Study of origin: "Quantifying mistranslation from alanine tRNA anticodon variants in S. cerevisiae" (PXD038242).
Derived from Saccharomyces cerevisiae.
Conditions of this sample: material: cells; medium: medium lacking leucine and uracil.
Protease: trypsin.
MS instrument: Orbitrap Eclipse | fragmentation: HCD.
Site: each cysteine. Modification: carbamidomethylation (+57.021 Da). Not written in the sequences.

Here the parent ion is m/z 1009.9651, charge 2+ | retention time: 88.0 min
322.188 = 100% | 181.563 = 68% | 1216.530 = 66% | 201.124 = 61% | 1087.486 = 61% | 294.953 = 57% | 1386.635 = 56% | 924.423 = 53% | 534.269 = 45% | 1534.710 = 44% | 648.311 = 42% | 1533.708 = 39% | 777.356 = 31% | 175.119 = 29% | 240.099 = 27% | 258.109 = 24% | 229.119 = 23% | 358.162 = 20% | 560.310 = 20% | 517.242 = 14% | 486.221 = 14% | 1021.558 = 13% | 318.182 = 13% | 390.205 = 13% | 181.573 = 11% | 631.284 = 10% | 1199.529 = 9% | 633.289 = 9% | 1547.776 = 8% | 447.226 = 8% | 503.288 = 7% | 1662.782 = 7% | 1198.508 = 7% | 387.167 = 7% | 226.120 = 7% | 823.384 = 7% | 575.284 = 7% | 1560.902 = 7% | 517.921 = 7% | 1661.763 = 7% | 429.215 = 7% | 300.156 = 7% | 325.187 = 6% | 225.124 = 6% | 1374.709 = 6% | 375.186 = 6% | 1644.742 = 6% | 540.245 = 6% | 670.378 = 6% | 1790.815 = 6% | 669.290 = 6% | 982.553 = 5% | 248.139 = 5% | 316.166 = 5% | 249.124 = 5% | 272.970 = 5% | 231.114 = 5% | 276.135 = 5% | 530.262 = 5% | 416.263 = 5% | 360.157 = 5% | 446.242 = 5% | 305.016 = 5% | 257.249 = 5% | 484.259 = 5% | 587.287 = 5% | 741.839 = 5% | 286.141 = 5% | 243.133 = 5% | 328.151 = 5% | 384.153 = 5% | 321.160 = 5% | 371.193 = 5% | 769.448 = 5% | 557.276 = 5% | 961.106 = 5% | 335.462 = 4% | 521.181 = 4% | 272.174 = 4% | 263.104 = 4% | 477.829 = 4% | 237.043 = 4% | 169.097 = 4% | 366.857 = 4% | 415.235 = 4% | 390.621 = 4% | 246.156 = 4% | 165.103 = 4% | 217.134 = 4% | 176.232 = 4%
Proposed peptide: DIEQFK(ac)EYFENPDFR, 0.99
Explained intensity: 66%; Bonds covered: 12 of 14; Protein: Elongator complex protein 3 (ELP3, Q02908); Location: 306-320; Species: Saccharomyces cerevisiae; Neutral mass: 2017.916 Da; Residues whose order the peaks leave open: D1-I2, P12-D13
Peak identities:
y1: 175.119
a2: 201.124
IE-H2O internal: 225.124
b2: 229.119
EQ-H2O internal: 240.099
IE internal: 243.133
QF-CO internal: 248.139
EQ internal: 258.109
DF internal: 263.104
QF internal: 276.135
K(ac)E internal: 300.156
FK(ac) internal: 318.182
y2: 322.188
b3: 358.162
PDF internal: 360.157
IEQ internal: 371.193
FK(ac)E-H2O internal: 429.215
QFK(ac) internal: 446.242
FK(ac)E internal: 447.226
b4: 486.221
y4-NH3: 517.242
y4: 534.269
EQFK(ac) internal: 575.284
y5-NH3: 631.284
b5: 633.289
y5: 648.311
y6: 777.356
y7: 924.423
y8: 1087.486
y9: 1216.530
y10: 1386.635
y11: 1533.708
y11 iso1: 1534.710
y12-NH3: 1644.742
y12: 1661.763
y13: 1790.815